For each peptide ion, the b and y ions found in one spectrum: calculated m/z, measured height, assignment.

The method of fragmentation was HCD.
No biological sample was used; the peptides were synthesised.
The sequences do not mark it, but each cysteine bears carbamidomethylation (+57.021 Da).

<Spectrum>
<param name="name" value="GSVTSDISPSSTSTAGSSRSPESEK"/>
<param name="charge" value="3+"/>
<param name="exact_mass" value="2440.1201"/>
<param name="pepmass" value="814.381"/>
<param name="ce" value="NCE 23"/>
<mzs>244.129 345.177 432.209 547.236 660.320 747.352 799.369 847.895 891.411 947.953 1005.467 1006.480 1039.977 1048.983 1099.506</mzs>
<intensities>4 15 3 6 8 5 4 55 100 30 36 7 2 44 35</intensities>
<label>"b(3)" "b(4)" "b(5)" "b(6)" "b(7)" "b(8)" "y(16)^2+" "y(17)^2+" "y(18)^2+" "y(19)^2+" "y(20)^2+" "y(9)" "b(22)^2+" "y(21)^2+" "y(22)^2+"</label>
</Spectrum>

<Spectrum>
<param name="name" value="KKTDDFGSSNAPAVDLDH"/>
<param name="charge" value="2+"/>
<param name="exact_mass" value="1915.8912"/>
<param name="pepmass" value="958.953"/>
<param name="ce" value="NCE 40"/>
<mzs>156.077 257.197 271.104 358.245 384.188 473.272 499.215 588.299 598.283 735.367 766.373 837.410 1151.533 1182.539</mzs>
<intensities>100 10 39 2 17 5 19 4 6 3 18 2 5 2</intensities>
<label>"y(1)" "b(2)" "y(2)" "b(3)" "y(3)" "b(4)" "y(4)" "b(5)" "y(5)" "b(6)" "y(7)" "y(8)" "b(11)" "y(12)"</label>
</Spectrum>

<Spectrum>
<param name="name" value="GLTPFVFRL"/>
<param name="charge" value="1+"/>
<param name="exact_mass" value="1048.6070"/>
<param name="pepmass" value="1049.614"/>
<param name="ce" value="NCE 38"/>
<mzs>171.113 272.160 288.203 369.213 435.271 516.282 534.340 615.350 681.408 762.419 778.461 879.509 918.520</mzs>
<intensities>94 100 47 18 43 49 22 40 11 9 69 10 57</intensities>
<label>"b(2)" "b(3)" "y(2)" "b(4)" "y(3)" "b(5)" "y(4)" "b(6)" "y(5)" "b(7)" "y(6)" "y(7)" "b(8)"</label>
</Spectrum>

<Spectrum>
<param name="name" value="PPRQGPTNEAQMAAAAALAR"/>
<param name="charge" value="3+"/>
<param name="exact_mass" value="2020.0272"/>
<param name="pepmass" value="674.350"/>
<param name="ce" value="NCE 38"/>
<mzs>175.119 195.113 246.156 268.651 351.214 359.240 367.701 424.722 430.277 479.272 489.244 501.314 524.762 536.294 572.352 588.791 643.389 654.312 714.426 734.394 845.466 848.437 962.495 973.525 977.480 1044.562 1048.517 1176.576</mzs>
<intensities>36 2 5 6 10 9 8 31 16 6 56 34 40 11 46 39 88 8 100 7 81 17 16 42 24 15 25 12</intensities>
<label>"y(1)" "b(2)" "y(2)" "b(5)^2+" "b(3)" "y(3)" "b(7)^2+" "b(8)^2+" "y(4)" "b(4)" "b(9)^2+" "y(5)" "b(10)^2+" "b(5)" "y(6)" "b(11)^2+" "y(7)" "b(12)^2+" "y(8)" "b(7)" "y(9)" "b(8)" "y(19)^2+" "y(10)" "b(9)" "y(11)" "b(10)" "b(11)"</label>
</Spectrum>

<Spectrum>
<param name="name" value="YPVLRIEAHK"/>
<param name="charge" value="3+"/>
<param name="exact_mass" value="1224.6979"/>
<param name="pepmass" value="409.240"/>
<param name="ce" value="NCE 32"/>
<mzs>147.113 261.123 284.172 433.764 473.276 483.298 531.825 540.303 597.336 753.437 866.521 871.504 942.541 965.589</mzs>
<intensities>76 7 15 36 1 69 100 11 4 2 8 5 3 4</intensities>
<label>"y(1)" "b(2)" "y(2)" "y(7)^2+" "b(4)" "y(8)^2+" "y(9)^2+" "b(9)^2+" "y(5)" "y(6)" "y(7)" "b(7)" "b(8)" "y(8)"</label>
</Spectrum>

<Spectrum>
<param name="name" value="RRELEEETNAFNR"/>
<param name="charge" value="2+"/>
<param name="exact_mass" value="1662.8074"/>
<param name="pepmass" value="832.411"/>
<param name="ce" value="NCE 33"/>
<mzs>175.119 289.162 313.210 436.230 442.252 555.336 579.281 614.799 621.310 684.379 688.334 722.358 745.355 754.360 813.421 851.401 942.464 980.443 1043.512 1109.486 1222.570 1351.612 1375.660 1489.703 1507.714</mzs>
<intensities>41 3 44 2 3 2 3 4 4 12 4 14 15 100 9 14 4 14 2 4 9 18 2 8 8</intensities>
<label>"y(1)" "y(2)" "b(2)" "y(3)" "b(3)" "b(4)" "b(9)^2+" "b(10)^2+" "y(5)" "b(5)" "b(11)^2+" "y(6)" "b(12)^2+" "y(12)^2+" "b(6)" "y(7)" "b(7)" "y(8)" "b(8)" "y(9)" "y(10)" "y(11)" "b(11)" "b(12)" "y(12)"</label>
</Spectrum>

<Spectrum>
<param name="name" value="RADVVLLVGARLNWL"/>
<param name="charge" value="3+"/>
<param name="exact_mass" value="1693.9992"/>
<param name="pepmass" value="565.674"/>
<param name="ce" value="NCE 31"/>
<mzs>132.102 318.181 327.700 343.172 384.242 442.241 541.309 575.856 654.393 689.420 701.409 767.477 772.446 782.460 829.468 928.536 1041.620</mzs>
<intensities>53 10 14 6 6 15 54 17 100 63 7 71 14 25 92 41 9</intensities>
<label>"y(1)" "y(2)" "b(6)^2+" "b(3)" "b(7)^2+" "b(4)" "b(5)" "b(11)^2+" "b(6)" "b(13)^2+" "y(5)" "b(7)" "y(6)" "b(14)^2+" "y(7)" "y(8)" "y(9)"</label>
</Spectrum>

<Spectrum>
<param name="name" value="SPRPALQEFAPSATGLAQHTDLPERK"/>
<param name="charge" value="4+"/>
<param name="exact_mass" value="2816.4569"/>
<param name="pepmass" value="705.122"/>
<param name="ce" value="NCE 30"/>
<mzs>147.113 185.092 303.214 341.193 375.716 440.238 509.283 513.772 529.309 549.291 574.304 622.367 641.333 642.393 682.868 733.392 750.426 768.910 770.401 812.426 812.428 858.468 860.952 879.468 896.471 995.527 1026.537 1097.574 1123.585 1194.623 1194.627</mzs>
<intensities>10 10 3 3 20 36 11 23 18 23 35 20 3 24 4 15 19 8 9 30 30 8 100 57 20 9 12 29 4 8 8</intensities>
<label>"y(1)" "b(2)" "y(2)" "b(3)" "b(7)^2+" "b(8)^2+" "b(5)" "b(9)^2+" "y(4)" "b(10)^2+" "y(16)^3+" "b(6)" "b(12)^2+" "y(5)" "y(12)^2+" "y(13)^2+" "b(7)" "y(14)^2+" "y(21)^3+" "y(15)^2+" "b(16)^2+" "y(7)" "y(16)^2+" "b(8)" "y(17)^2+" "y(8)" "b(9)" "b(10)" "y(9)" "y(10)" "b(11)"</label>
</Spectrum>

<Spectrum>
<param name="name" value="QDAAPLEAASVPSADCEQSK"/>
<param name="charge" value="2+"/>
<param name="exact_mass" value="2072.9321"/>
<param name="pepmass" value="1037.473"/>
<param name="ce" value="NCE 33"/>
<mzs>147.113 234.145 244.093 315.130 362.203 386.167 483.220 491.246 596.304 651.277 725.346 766.304 796.384 837.341 844.893 867.421 880.412 924.373 954.453 1021.425 1053.521 1120.494 1207.526 1278.563 1349.600 1478.643 1591.727 1688.780</mzs>
<intensities>1 2 10 22 2 13 2 3 2 11 4 6 3 4 2 2 1 4 1 100 1 10 15 11 9 3 1 6</intensities>
<label>"y(1)" "y(2)" "b(2)" "b(3)" "y(3)" "b(4)" "b(5)" "y(4)" "b(6)" "y(5)" "b(7)" "y(6)" "b(8)" "y(7)" "y(16)^2+" "b(9)" "y(17)^2+" "y(8)" "b(10)" "y(9)" "b(11)" "y(10)" "y(11)" "y(12)" "y(13)" "y(14)" "y(15)" "y(16)"</label>
</Spectrum>

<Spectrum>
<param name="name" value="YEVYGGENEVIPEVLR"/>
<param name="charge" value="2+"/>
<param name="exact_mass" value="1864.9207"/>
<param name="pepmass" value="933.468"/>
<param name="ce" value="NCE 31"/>
<mzs>175.119 288.203 293.113 387.271 392.182 516.314 555.245 612.266 613.367 669.288 726.451 737.880 787.415 798.330 825.519 912.373 954.562 1041.416 1068.605 1140.484 1197.647 1253.568 1254.669 1311.690 1474.754 1573.822</mzs>
<intensities>5 5 62 5 28 2 3 1 100 1 29 4 1 2 19 2 8 4 18 3 6 1 15 39 18 3</intensities>
<label>"y(1)" "y(2)" "b(2)" "y(3)" "b(3)" "y(4)" "b(4)" "b(5)" "y(5)" "b(6)" "y(6)" "y(13)^2+" "y(14)^2+" "b(7)" "y(7)" "b(8)" "y(8)" "b(9)" "y(9)" "b(10)" "y(10)" "b(11)" "y(11)" "y(12)" "y(13)" "y(14)"</label>
</Spectrum>